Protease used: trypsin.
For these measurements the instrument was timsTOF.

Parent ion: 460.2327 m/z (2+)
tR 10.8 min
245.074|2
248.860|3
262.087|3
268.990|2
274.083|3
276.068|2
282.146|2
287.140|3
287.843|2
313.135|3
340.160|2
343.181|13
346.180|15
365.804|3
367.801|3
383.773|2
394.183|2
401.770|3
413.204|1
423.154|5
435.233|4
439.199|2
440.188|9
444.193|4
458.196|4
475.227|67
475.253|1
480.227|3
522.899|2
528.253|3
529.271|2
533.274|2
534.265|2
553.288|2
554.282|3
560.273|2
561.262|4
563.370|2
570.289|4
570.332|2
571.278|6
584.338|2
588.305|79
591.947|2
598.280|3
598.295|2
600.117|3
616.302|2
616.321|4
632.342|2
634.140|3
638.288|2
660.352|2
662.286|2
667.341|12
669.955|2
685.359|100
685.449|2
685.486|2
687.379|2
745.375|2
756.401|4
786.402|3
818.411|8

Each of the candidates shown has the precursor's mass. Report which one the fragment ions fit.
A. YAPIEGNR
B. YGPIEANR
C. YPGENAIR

Answer: A

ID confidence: almost certain
Fragment matches:
343.181  y6²⁺
346.180  y3
458.196  y4-NH3
475.227  y4
570.289  y5-H2O
571.278  y5-NH3
588.305  y5
667.341  y6-H2O
685.359  y6
756.401  y7